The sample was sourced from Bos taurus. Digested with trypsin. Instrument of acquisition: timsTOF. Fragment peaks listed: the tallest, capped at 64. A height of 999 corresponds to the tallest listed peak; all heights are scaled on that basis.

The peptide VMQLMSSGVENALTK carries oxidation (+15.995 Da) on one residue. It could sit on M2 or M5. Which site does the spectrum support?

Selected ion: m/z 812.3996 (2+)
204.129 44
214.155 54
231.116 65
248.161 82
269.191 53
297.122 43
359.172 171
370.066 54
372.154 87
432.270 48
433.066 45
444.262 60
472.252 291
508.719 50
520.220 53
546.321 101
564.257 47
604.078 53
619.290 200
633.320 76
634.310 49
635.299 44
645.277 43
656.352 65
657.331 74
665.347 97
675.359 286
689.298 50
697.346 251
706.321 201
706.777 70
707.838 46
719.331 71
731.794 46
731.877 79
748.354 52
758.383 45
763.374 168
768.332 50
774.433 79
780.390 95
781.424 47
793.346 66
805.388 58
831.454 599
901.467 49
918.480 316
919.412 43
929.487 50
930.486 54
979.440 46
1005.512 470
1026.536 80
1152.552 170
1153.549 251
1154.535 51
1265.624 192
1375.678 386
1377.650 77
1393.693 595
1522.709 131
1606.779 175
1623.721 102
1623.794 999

The peptide is VMQLM(+15.99)SSGVENALTK; the site is M5. When tested against b4 at 472.252, y13 2+ at 697.346 and y13 at 1393.693, the placement at M5 holds and the placement at M2 does not.

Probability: 99%
Labelled peaks:
mz,ion
231.116,b2
248.161,y2
359.172,b3
432.270,y4
444.262,a4
472.252,b4
520.220,MQLM(+15.99) internal
546.321,y5
619.290,b5
633.320,y12 2+
665.347,y13-CH4SO 2+
675.359,y6
689.298,b6-NH3
697.346,y13 2+
706.321,b6
774.433,y7
793.346,b7
831.454,y8
901.467,y9-NH3
918.480,y9
1005.512,y10
1152.552,y11
1265.624,y12
1375.678,y13-H2O
1393.693,y13
1623.794,prec